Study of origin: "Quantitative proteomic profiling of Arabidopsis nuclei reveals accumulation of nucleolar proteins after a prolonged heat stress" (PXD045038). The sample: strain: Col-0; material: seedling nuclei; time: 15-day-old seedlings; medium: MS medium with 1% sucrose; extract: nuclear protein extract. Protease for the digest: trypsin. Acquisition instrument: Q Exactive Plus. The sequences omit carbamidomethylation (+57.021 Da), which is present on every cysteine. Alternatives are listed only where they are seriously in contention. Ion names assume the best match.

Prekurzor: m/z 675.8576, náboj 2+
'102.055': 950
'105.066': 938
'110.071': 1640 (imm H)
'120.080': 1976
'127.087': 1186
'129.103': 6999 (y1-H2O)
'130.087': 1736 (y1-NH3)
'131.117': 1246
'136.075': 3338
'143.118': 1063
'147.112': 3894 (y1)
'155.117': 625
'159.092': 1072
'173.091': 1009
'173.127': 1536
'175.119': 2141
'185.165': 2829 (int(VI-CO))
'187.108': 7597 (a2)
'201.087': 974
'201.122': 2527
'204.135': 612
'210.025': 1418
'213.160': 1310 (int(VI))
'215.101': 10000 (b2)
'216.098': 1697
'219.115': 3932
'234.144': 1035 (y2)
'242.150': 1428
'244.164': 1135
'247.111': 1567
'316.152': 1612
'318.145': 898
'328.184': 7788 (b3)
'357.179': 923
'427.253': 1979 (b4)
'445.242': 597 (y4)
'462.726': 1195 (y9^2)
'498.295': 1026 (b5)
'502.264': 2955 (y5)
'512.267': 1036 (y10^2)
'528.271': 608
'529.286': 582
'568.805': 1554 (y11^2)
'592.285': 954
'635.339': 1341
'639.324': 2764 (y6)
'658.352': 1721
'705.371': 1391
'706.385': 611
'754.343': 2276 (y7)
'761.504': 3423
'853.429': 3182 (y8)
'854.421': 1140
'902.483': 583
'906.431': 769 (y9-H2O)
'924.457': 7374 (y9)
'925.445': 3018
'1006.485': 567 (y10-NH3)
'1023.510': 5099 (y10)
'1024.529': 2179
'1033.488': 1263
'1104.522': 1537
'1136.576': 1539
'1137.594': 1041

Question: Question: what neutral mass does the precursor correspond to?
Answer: Result 1349.701 Da; calc: (m/z − 1.00728) × 2.

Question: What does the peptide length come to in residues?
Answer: Its length is 13 residues.

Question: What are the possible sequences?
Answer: DVIVAVDHGPNSK (99%)

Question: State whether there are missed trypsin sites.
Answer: No, none.

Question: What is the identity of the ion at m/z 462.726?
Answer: The peak at m/z 462.726 is the ion y9^2, which here means the last 9 residues (AVDHGPNSK), charge 2+.

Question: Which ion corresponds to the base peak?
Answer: The peak at m/z 215.101 is the ion b2, which here means the first 2 residues (DV), charge 1+.

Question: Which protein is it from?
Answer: Adenine nucleotide alpha hydrolases-like superfamily protein (RD2, Q94II5), residues 41 to 53; it is shared, with other genes numbering 1.